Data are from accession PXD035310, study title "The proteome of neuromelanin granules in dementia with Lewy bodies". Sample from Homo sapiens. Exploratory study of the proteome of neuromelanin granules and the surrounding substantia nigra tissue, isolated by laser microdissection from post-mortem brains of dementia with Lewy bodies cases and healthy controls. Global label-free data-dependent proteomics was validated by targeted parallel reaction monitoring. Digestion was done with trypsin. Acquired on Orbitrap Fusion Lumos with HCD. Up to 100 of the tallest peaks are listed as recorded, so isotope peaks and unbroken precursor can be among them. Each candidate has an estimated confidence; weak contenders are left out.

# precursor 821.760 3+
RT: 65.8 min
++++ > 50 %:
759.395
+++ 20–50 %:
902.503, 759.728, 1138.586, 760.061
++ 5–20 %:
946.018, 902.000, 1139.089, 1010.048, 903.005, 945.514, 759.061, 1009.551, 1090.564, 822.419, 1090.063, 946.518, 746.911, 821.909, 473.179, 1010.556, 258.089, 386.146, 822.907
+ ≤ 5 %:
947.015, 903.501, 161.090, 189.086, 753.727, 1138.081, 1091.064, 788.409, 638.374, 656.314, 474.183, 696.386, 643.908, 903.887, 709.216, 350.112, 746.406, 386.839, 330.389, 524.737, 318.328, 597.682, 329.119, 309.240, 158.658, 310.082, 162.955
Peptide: TSPC[Carbamidomethyl]QSPTISEGPVPSLPIRPSR [0.90]
Elemental formula: C105H175N31O35S
Monoisotopic mass: 2462.2588 Da
Explained intensity: 22%
Bond coverage: 6 of 22
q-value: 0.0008
Organism: Homo sapiens
Observed mass: 2462.258 Da
Residues whose order the peaks leave open: T1-S2, P3-C4, P7-I9, S10-E11, G12-R23
Annotation:
ion	m/z
a2	161.090
b2	189.086
y12 2+	638.374
y14 2+	746.406
y21 3+	759.061
y17 2+	902.000
y18 2+	945.514
y18 2+ isotope	946.018
y18 2+ 2nd isotope	946.518
y18 2+ 3rd isotope	947.015
y19 2+	1009.551
y19 2+ isotope	1010.048
y19 2+ 2nd isotope	1010.556
y21 2+	1138.081